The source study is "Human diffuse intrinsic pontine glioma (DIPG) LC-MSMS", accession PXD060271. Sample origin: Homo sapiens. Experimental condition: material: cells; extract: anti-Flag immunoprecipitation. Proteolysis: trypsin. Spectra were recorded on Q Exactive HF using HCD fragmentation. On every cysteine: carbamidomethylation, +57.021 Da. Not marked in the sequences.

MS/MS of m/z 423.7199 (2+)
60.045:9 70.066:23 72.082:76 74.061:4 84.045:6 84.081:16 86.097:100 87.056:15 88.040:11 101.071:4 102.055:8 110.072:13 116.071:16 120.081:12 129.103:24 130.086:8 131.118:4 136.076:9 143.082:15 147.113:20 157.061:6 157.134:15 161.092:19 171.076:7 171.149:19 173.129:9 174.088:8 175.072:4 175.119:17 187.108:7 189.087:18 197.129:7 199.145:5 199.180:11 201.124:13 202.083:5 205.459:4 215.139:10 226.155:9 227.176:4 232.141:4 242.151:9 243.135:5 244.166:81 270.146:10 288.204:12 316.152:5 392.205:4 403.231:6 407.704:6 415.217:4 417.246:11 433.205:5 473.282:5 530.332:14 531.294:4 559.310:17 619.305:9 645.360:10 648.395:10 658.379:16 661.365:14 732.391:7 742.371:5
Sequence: NSDIELR, confident
Matched intensity: 28%
Cleavages seen: 6 of 6
Observed mass: 845.425 Da
Residues whose order the peaks leave open: none
Matched peaks: imm(S) 60.045; imm(E-H2O) 84.045; imm(L/I) 86.097; a1 87.056; imm(D) 88.040; imm(E) 102.055; a2 174.088; y1 175.119; b2 202.083; y2 288.204; internal SDI 316.152; y3 417.246; y4 530.332; y5 645.360; y6 732.391